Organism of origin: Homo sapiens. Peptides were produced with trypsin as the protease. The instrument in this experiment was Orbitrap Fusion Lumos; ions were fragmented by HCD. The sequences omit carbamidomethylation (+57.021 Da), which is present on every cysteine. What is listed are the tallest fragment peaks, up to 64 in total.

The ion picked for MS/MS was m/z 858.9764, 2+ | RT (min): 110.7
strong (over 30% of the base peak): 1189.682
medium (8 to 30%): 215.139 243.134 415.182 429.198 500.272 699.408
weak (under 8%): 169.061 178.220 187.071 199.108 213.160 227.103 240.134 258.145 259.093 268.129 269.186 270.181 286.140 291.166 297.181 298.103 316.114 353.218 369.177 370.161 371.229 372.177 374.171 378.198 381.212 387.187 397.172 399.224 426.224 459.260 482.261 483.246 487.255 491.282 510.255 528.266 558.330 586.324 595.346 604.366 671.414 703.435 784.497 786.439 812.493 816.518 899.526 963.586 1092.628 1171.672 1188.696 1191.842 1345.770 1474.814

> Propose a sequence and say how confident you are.
IEEGVPQ(deam)FLVLISSGK
Estimated probability: 99%

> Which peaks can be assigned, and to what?
mz,ion
169.06,int(EG-H2O)
187.07,int(EG)
199.11,int(PQ(deam)-CO)
213.16,int(LV)
215.14,a2
227.10,int(PQ(deam))
243.13,b2
259.09,int(EE)
268.13,int(EGV-H2O)
286.14,int(EGV)
291.17,y3
298.10,int(EEG-H2O)
316.11,int(EEG)
372.18,b3
374.17,int(PQ(deam)F)
378.20,y4
415.18,int(EEGV)
429.20,b4
487.26,int(PQ(deam)FL)
491.28,y5
500.27,a5
510.26,b5-H2O
528.27,b5
586.32,int(PQ(deam)FLV)
595.35,y11++
604.37,y6
699.41,int(PQ(deam)FLVL)
703.44,y7
816.52,y8
963.59,y9
1092.63,y10
1171.67,y11-H2O
1189.68,y11
1345.77,y13
1474.81,y14

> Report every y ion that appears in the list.
y3, y4, y5, y6, y7, y8, y9, y10, y11, y13 and y14.